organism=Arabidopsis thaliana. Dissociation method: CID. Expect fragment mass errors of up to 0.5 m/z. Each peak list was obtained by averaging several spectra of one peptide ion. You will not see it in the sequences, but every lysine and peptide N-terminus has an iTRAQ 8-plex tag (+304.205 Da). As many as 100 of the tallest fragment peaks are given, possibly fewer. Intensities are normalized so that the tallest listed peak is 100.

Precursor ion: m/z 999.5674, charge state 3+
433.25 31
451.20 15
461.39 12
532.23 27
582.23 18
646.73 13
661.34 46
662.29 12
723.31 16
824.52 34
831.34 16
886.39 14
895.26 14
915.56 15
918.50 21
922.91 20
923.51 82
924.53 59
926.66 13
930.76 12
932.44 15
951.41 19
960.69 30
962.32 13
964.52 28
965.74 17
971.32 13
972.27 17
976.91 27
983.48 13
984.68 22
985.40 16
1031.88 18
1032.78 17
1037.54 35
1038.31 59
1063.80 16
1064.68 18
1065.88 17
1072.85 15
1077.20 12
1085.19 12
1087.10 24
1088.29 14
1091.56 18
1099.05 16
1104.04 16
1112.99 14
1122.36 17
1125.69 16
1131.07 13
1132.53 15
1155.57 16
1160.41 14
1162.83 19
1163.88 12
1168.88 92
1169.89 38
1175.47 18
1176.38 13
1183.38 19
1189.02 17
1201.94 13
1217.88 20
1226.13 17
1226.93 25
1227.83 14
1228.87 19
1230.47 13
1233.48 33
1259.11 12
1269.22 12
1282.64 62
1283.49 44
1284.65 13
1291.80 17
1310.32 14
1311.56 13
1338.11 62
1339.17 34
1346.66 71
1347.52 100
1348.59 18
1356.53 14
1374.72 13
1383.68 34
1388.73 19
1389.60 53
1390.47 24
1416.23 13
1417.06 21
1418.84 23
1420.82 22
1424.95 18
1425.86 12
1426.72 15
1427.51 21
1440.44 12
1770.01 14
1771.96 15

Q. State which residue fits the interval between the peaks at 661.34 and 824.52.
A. Gap of 163.18 observed, consistent with residue mass 163.06 for tyrosine (Y).

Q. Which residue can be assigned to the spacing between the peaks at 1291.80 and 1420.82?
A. The spacing comes out at 129.02. That corresponds to glutamate (E), residue mass 129.04.

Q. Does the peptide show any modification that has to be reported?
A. None.

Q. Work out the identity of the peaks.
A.
b1+ 433.25
y5+ 532.23
b3+ 661.34
b3+ 13C 662.29
b4+ 824.52
b5+ 923.51
b5+ 13C 924.53
y6+ 964.52
y17++ 1037.54
y18++ 1087.10
b7+ 1091.56
y8+ 1162.83
y8+ 13C 1163.88
y19++ 1168.88
y20++ 1226.13
b17++ 1233.48
b18++ 1269.22
y21++ 1282.64
y9+ 1291.80
b19-H2O++ 1310.32
b20++ 1383.68
y10+ 1420.82

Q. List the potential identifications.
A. QLDYVPATISALEEVVKATQGR
Conf.: secure